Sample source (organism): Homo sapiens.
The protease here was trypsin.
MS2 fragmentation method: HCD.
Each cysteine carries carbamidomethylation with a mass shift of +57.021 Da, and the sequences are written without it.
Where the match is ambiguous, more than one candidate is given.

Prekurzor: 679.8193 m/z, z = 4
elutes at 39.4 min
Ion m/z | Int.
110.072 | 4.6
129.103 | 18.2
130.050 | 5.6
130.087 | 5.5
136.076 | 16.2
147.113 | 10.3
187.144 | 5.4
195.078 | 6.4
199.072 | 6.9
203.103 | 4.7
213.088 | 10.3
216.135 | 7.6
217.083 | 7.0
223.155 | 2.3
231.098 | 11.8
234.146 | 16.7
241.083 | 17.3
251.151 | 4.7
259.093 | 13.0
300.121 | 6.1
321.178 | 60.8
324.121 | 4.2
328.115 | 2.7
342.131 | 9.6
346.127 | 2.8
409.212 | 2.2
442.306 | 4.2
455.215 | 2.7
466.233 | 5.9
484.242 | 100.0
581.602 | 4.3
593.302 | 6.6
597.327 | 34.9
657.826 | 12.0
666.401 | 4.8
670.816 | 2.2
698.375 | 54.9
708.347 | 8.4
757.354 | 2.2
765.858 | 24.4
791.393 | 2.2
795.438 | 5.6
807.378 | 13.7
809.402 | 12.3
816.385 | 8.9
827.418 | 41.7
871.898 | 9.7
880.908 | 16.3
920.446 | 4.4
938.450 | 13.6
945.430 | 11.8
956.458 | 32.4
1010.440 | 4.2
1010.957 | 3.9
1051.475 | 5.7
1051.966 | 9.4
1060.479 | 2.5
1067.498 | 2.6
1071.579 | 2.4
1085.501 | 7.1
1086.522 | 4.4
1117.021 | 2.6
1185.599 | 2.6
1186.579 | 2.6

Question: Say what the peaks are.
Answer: y1 (147.113), y2 (234.146), y3 (321.178), y4 (484.242), y5 (597.327), y6 (698.375), y7 (827.418), y8 (956.458), y9 (1085.501), b2 (216.135), b4 (442.306), b6 (666.401), b7 (795.438), b10 (1185.599), b10 2+ (593.302), b11 2+ (657.826), b12 2+ (708.347), b13 2+ (765.858), b14 2+ (816.385), b15 2+ (880.908), b16 2+ (945.430), b18 2+ (1060.479), b19 2+ (1117.021), y1-H2O (129.103), y1-NH3 (130.087), y4-H2O (466.233), y7-H2O (809.402), y8-H2O (938.450), y9-H2O (1067.498), b13-NH3 2+ (757.354), b14-H2O 2+ (807.378), b15-H2O 2+ (871.898), b18-H2O 2+ (1051.475), b18-NH3 2+ (1051.966), int TD-H2O (199.072), int ET-CO (203.103), int ET-H2O (213.088), int TD (217.083), int ET (231.098), int EE-H2O (241.083), int EE (259.093), int DET-H2O (328.115), int DET (346.127), imm(H) (110.072), imm(Y) (136.076)

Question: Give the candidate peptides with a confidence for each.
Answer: KSLLSHEFQDETDTEEETLYSSK (99%)

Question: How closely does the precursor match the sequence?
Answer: Calculated m/z 679.8173 implies an error of +3.0 ppm.

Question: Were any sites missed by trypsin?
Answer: 1 (after K1).

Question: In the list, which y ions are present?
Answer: y1, y2, y3, y4, y5, y6, y7, y8 and y9.